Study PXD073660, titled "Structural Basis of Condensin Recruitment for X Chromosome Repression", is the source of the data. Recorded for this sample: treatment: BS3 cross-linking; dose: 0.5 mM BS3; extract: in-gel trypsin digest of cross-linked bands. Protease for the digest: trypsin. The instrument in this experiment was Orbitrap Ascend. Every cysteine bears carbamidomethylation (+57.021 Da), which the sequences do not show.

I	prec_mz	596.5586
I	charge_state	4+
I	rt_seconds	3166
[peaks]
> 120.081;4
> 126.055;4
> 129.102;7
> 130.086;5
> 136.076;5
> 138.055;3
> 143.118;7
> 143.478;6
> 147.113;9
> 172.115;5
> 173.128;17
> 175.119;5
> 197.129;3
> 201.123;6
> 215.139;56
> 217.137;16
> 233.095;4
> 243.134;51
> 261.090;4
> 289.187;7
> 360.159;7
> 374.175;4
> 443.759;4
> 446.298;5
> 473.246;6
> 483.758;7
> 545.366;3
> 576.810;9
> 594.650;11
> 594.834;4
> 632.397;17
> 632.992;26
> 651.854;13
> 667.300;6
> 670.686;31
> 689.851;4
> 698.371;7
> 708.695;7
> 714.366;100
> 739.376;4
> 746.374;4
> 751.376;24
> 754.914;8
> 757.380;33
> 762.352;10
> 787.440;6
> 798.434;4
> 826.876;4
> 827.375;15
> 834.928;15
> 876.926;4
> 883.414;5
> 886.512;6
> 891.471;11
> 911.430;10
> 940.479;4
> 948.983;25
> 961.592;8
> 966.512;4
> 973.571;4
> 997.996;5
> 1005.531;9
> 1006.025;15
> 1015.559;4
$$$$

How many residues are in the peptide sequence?
Number of residues: 20.

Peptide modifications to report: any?
No modifications to list.

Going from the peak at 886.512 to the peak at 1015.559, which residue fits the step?
Spacing 129.047 -> glutamate (E), residue mass 129.043.

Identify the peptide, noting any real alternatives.
IEMLDLCLKDHEVNIRDAAK
Confidence: confident, 99%

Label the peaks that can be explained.
714.366 = y18(3+) | 215.139 = a2 | 243.134 = b2 | 757.380 = y19(3+) | 670.686 = y17(3+) | 632.992 = y16(3+) | 948.983 = y16(2+) | 1006.025 = y17(2+) M+1 | 834.928 = y14(2+) | 594.650 = y15(3+) | 891.471 = y15(2+) | 147.113 = y1 | 1005.531 = y17(2+) | 576.810 = y10(2+) | 754.914 = y13(2+) | 129.102 = y1-H2O | 698.371 = y12(2+) | 360.159 = int MLD | 289.187 = y3 | 201.123 = y2-NH3 | 886.512 = y8 | 787.440 = y7 | 473.246 = int MLDL | 130.086 = y1-NH3 | 233.095 = int EM-CO | 443.759 = y8(2+) | 374.175 = b3 | 746.374 = b19(3+) | 261.090 = int EM | 1015.559 = y9 | 689.851 = y12-NH3(2+) | 940.479 = y16-NH3(2+)

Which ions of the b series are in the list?
b2, b3 and b19.

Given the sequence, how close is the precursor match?
With a calculated m/z of 596.5582, the error comes to +0.7 ppm.

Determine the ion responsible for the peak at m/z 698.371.
m/z 698.371 = y12(2+); the last 12 residues (KDHEVNIRDAAK), charge 2+.

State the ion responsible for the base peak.
That's y18(3+) at m/z 714.366, in other words the last 18 residues (MLDLCLKDHEVNIRDAAK), charge 3+.